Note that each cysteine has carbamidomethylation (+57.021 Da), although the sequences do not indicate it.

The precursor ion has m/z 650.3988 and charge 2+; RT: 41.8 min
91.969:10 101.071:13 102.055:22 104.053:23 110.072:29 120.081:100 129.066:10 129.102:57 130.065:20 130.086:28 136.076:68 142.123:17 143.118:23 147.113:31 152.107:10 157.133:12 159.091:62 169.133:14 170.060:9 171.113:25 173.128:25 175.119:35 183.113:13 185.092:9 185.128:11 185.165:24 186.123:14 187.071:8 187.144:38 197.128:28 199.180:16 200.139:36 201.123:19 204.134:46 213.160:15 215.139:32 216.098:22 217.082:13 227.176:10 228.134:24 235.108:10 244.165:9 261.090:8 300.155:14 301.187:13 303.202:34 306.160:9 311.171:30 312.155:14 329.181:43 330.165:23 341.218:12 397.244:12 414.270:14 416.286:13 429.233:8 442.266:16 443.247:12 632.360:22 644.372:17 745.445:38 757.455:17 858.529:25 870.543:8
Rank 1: LTNLLLSELVGK
P(correct): 50%
Other contenders: LTNLLLSEIVGK (50%)
The I/L forms fit the peaks equally well.
Observed mass: 1298.783 Da
Labelled peaks (best match): 102.055 imm(E) | 129.102 y1-H2O | 130.086 y1-NH3 | 147.113 y1 | 186.123 y2-H2O | 187.144 a2 | 197.128 b2-H2O | 204.134 y2 | 215.139 b2 | 301.187 a3 | 303.202 y3 | 311.171 b3-H2O | 312.155 b3-NH3 | 329.181 b3 | 330.165 LSE internal | 341.218 NLL internal | 414.270 a4 | 416.286 y4 | 429.233 SELV internal | 442.266 b4 | 443.247 LLSE internal | 632.360 y6 | 745.445 y7 | 858.529 y8

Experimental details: The protease here was trypsin. Fragment spectra were generated by HCD and measured on Q Exactive.